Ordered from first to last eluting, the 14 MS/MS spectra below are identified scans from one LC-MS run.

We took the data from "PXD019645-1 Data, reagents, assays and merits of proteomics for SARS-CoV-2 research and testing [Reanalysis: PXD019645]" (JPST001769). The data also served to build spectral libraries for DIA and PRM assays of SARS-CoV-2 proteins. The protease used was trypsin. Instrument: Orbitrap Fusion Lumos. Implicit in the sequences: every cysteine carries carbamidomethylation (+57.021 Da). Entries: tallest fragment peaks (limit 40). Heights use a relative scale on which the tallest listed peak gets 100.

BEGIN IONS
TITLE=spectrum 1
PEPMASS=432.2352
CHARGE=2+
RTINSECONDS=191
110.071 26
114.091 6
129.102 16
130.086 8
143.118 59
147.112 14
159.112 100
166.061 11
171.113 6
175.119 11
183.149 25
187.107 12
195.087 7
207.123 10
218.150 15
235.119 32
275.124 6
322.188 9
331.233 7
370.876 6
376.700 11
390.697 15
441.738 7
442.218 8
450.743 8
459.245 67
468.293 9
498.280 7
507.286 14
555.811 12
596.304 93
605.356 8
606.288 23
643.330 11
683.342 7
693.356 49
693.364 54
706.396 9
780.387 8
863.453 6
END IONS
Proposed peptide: GIPHHFR, 98%
Fragment annotation:
* 110.071 = Imm-H
* 143.118 = a2
* 171.113 = b2
* 175.119 = y1
* 207.123 = internal PH-CO
* 235.119 = internal PH
* 275.124 = internal HH
* 322.188 = y2
* 442.218 = y3-NH3
* 459.245 = y3
* 596.304 = y4
* 693.356 = y5

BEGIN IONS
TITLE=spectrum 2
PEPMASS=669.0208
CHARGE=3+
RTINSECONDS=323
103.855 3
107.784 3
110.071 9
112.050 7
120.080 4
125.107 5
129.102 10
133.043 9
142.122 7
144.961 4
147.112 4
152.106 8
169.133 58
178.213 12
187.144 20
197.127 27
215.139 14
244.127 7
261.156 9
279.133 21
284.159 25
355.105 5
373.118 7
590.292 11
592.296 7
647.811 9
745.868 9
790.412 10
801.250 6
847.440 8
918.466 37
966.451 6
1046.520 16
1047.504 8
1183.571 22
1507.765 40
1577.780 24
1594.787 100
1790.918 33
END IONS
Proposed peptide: LTPVSPVQHQGATVNNTNK, 99%
Fragment annotation:
* 110.071 = Imm-H
* 129.102 = y1-H2O
* 147.112 = y1
* 187.144 = a2
* 197.127 = b2-H2O
* 215.139 = b2
* 244.127 = y2-NH3
* 261.156 = y2
* 284.159 = internal PVS
* 590.292 = y5
* 592.296 = y11^2
* 647.811 = y12-NH3^2
* 745.868 = y14-NH3^2
* 790.412 = y7
* 847.440 = y16^2
* 918.466 = y9
* 1046.520 = y10
* 1183.571 = y11
* 1507.765 = y14
* 1577.780 = y15-NH3
* 1594.787 = y15
* 1790.918 = y17

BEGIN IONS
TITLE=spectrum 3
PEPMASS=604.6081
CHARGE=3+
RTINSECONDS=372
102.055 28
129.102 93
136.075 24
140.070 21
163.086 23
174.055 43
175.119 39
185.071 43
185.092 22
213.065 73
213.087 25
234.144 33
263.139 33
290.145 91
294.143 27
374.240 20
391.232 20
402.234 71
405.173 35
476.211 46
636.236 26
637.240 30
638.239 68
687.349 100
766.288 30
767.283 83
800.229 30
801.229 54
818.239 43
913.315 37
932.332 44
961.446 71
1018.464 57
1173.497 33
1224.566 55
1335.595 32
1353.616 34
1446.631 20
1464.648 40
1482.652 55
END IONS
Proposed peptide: ETVEEGVEHDPGMPASK, 90%
Fragment annotation:
* 102.055 = a1
* 129.102 = y1-H2O
* 213.087 = b2-H2O
* 234.144 = y2
* 402.234 = y4
* 687.349 = y7
* 1224.566 = y12
* 1335.595 = y13-H2O
* 1353.616 = y13
* 1464.648 = y14-H2O
* 1482.652 = y14

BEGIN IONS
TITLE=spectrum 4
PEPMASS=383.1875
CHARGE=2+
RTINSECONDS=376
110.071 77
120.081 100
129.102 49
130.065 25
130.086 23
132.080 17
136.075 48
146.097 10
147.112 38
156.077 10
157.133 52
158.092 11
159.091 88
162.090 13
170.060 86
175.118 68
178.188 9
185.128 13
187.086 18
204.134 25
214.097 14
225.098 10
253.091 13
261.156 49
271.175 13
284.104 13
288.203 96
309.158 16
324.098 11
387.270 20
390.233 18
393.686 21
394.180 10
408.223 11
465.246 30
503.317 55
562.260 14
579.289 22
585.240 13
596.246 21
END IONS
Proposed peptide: WNGFGGK, 99%
Fragment annotation:
* 120.081 = Imm-F
* 129.102 = y1-H2O
* 130.086 = y1-NH3
* 147.112 = y1
* 159.091 = Imm-W
* 204.134 = y2
* 261.156 = y3
* 284.104 = b2-NH3
* 408.223 = y4
* 465.246 = y5
* 562.260 = y6-NH3
* 579.289 = y6

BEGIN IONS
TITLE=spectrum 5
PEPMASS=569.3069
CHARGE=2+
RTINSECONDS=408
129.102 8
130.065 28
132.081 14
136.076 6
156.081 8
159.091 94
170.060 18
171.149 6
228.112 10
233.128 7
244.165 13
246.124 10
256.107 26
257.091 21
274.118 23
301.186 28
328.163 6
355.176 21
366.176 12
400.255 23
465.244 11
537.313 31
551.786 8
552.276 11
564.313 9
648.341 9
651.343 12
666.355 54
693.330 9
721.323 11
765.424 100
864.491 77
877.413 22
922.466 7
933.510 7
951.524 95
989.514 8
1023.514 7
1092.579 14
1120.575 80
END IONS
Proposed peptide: WSVVEHVGPK, 99%
Fragment annotation:
* 129.102 = y1-H2O
* 159.091 = Imm-W
* 244.165 = y2
* 246.124 = a2
* 256.107 = b2-H2O
* 274.118 = b2
* 301.186 = y3
* 355.176 = b3-H2O
* 366.176 = internal VEH
* 400.255 = y4
* 465.244 = internal VVEH
* 537.313 = y5
* 648.341 = y6-H2O
* 666.355 = y6
* 765.424 = y7
* 864.491 = y8
* 933.510 = y9-H2O
* 951.524 = y9

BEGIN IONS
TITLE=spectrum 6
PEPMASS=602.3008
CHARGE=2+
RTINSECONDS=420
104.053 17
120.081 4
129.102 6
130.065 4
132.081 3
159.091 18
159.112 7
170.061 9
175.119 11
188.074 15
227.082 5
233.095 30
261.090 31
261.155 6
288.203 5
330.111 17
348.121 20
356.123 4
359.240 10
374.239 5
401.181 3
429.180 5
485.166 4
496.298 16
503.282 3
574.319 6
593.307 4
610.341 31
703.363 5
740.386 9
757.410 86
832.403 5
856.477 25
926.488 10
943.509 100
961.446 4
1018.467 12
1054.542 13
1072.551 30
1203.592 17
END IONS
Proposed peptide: MESVFNHAIR, 99%
Fragment annotation:
* 104.053 = Imm-M
* 120.081 = Imm-F
* 175.119 = y1
* 233.095 = a2
* 261.090 = b2
* 288.203 = y2
* 330.111 = b3-H2O
* 348.121 = b3
* 359.240 = y3
* 429.180 = b4-H2O
* 496.298 = y4
* 610.341 = y5
* 740.386 = y6-NH3
* 757.410 = y6
* 856.477 = y7
* 926.488 = y8-NH3
* 943.509 = y8
* 1054.542 = y9-H2O
* 1072.551 = y9
* 1203.592 = precursor

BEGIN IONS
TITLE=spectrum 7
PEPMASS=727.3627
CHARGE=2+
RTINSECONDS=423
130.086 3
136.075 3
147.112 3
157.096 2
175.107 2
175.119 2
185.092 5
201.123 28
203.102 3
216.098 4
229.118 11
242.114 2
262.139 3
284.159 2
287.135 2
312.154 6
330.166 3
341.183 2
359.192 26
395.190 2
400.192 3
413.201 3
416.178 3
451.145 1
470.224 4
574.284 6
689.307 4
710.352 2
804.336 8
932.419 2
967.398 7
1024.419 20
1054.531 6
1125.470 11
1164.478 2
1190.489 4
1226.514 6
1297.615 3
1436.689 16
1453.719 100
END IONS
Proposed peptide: RNEPNSYAISFR, 90%
Fragment annotation:
* 136.075 = Imm-Y
* 175.119 = y1
* 400.192 = b3
* 932.419 = b8
* 1054.531 = y9
* 1297.615 = y11
* 1453.719 = precursor

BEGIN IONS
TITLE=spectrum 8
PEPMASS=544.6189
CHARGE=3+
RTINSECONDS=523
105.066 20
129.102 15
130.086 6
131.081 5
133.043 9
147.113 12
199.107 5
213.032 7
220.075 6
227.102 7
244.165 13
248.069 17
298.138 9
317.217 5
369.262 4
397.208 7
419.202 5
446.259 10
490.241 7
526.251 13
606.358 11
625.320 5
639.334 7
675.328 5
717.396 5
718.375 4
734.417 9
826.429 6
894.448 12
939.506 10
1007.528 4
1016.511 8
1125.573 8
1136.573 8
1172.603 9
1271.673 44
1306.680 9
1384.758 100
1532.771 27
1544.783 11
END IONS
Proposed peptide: VPEAVELCQSFKPK, 99%
Fragment annotation:
* 129.102 = y1-H2O
* 130.086 = y1-NH3
* 133.043 = Imm-C(cam)
* 147.113 = y1
* 244.165 = y2
* 298.138 = internal PEA
* 397.208 = b4
* 526.251 = internal PEAVE
* 606.358 = y5
* 625.320 = b6
* 639.334 = internal PEAVEL
* 717.396 = y6-NH3
* 734.417 = y6
* 894.448 = y7
* 1007.528 = y8
* 1136.573 = y9
* 1306.680 = y11
* 1532.771 = y13

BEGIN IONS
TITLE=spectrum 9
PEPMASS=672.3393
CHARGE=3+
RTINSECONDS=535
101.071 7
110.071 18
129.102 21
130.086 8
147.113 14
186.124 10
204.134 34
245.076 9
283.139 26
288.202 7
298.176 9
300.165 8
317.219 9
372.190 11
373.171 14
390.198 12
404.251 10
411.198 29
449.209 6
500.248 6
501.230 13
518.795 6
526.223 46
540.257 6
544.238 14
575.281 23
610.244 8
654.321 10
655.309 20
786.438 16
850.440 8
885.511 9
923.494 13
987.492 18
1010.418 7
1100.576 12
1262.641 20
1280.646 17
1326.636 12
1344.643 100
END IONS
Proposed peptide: MTHVAVQM(+15.99)SEQQLVELR, 90%
Fragment annotation:
* 101.071 = Imm-Q
* 110.071 = Imm-H
* 288.202 = y2
* 449.209 = b8-NH3^2
* 501.230 = b9^2
* 540.257 = b5
* 885.511 = y7

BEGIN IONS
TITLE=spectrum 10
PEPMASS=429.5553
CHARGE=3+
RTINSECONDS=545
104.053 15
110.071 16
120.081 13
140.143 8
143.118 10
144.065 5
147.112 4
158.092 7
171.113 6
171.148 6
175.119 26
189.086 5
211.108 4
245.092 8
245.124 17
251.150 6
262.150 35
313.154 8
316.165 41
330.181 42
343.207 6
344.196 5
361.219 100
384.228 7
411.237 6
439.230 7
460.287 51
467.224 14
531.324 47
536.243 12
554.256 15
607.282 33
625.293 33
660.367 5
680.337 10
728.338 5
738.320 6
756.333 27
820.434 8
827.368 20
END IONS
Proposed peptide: DTLHSAMAVVSR, 99%
Fragment annotation:
* 104.053 = Imm-M
* 110.071 = Imm-H
* 143.118 = internal AV-CO
* 158.092 = y1-NH3
* 171.113 = internal AV
* 175.119 = y1
* 189.086 = a2
* 245.124 = y2-NH3
* 251.150 = internal LH
* 262.150 = y2
* 313.154 = b6^2
* 343.207 = y3-H2O
* 344.196 = y3-NH3
* 361.219 = y3
* 439.230 = a4
* 460.287 = y4
* 467.224 = b4
* 531.324 = y5
* 536.243 = b5-H2O
* 554.256 = b5
* 607.282 = b6-H2O
* 625.293 = b6
* 728.338 = a7
* 738.320 = b7-H2O
* 756.333 = b7
* 820.434 = y8
* 827.368 = b8

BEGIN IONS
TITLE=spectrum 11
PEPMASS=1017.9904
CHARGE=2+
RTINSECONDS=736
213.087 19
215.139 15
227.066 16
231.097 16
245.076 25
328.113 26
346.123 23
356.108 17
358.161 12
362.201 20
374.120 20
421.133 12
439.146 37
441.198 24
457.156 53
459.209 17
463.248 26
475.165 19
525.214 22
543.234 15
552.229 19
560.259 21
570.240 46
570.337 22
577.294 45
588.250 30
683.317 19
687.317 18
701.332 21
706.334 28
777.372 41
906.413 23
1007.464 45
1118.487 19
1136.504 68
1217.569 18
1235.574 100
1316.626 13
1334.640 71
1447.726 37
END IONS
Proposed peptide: EDETLLVVETEAENTSQK, 99%
Fragment annotation:
* 213.087 = internal ET-H2O
* 215.139 = internal TL
* 227.066 = b2-H2O
* 231.097 = internal ET
* 245.076 = b2
* 346.123 = a3
* 356.108 = b3-H2O
* 362.201 = y3
* 374.120 = b3
* 457.156 = b4-H2O
* 459.209 = internal DETL
* 463.248 = y4
* 475.165 = b4
* 560.259 = a5
* 570.240 = b5-H2O
* 577.294 = y5
* 588.250 = b5
* 683.317 = b6-H2O
* 701.332 = b6
* 706.334 = y6
* 777.372 = y7
* 906.413 = y8
* 1007.464 = y9
* 1118.487 = y10-H2O
* 1136.504 = y10
* 1217.569 = y11-H2O
* 1235.574 = y11
* 1316.626 = y12-H2O
* 1334.640 = y12
* 1447.726 = y13

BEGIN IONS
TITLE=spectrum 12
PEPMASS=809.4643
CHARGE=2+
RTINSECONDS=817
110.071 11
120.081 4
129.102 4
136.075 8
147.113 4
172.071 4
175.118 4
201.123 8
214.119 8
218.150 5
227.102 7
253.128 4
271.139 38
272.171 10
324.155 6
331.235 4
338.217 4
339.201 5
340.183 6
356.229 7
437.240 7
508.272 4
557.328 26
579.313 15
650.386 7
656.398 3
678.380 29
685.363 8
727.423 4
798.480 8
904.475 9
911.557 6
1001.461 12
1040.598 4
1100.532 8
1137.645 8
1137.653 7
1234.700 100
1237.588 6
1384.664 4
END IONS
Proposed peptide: VNGLPPEIAAVPELAK, 99%
Fragment annotation:
* 129.102 = y1-H2O
* 147.113 = y1
* 172.071 = internal NG
* 201.123 = y2-NH3
* 214.119 = b2
* 218.150 = y2
* 227.102 = internal PE
* 253.128 = b3-H2O
* 271.139 = b3
* 324.155 = internal PPE
* 331.235 = y3
* 339.201 = internal AAVP
* 437.240 = internal LPPE
* 557.328 = y5
* 579.313 = internal PPEIAA
* 656.398 = y6
* 798.480 = y8
* 911.557 = y9
* 1040.598 = y10
* 1137.653 = y11
* 1234.700 = y12

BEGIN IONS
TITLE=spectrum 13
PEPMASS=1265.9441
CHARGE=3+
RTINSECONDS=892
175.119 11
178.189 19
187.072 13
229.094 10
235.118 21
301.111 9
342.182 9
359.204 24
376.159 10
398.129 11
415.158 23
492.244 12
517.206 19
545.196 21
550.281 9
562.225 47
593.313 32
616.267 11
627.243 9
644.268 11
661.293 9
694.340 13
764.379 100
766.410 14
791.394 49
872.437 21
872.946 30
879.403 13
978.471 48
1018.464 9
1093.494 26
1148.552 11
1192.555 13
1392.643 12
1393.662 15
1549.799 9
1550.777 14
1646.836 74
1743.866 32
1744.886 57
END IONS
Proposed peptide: DANNFVLDEQTQQAPHLMPPPFLVDVDGNPHPSR, 99%
Fragment annotation:
* 175.119 = y1
* 187.072 = b2
* 229.094 = internal NN
* 235.118 = internal PH
* 301.111 = b3
* 342.182 = y3-NH3
* 359.204 = y3
* 376.159 = internal NNF
* 398.129 = b4-NH3
* 415.158 = b4
* 545.196 = b5-NH3
* 562.225 = b5
* 593.313 = y5
* 644.268 = b6-NH3
* 661.293 = b6
* 764.379 = y7
* 872.437 = y16^2
* 872.946 = y16^2 13C
* 879.403 = y8
* 978.471 = y9
* 1018.464 = b9
* 1093.494 = y10
* 1192.555 = y11
* 1549.799 = y14
* 1646.836 = y15
* 1743.866 = y16

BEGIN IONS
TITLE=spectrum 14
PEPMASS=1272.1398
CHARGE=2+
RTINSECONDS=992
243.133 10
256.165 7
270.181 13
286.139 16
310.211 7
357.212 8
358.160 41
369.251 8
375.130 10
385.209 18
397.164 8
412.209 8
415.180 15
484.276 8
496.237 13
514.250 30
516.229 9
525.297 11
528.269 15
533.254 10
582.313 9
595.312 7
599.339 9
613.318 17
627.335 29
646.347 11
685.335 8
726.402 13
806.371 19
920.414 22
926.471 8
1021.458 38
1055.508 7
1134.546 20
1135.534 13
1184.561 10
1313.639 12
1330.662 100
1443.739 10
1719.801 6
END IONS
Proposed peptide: IEDLGVVVDCLPVLTNCLQEEK, 99%
Fragment annotation:
* 243.133 = b2
* 256.165 = internal GVV
* 270.181 = internal LGV
* 286.139 = internal DLG
* 310.211 = internal LPV
* 358.160 = b3
* 369.251 = internal LGVV
* 375.130 = internal VDC
* 385.209 = internal DLGV
* 415.180 = internal EDLG
* 516.229 = y4-NH3
* 528.269 = b5
* 533.254 = y4
* 599.339 = a6
* 627.335 = b6
* 646.347 = y5
* 685.335 = internal PVLTNC
* 726.402 = b7
* 806.371 = y6
* 920.414 = y7
* 1021.458 = y8
* 1134.546 = y9
* 1313.639 = y11-NH3
* 1330.662 = y11
* 1443.739 = y12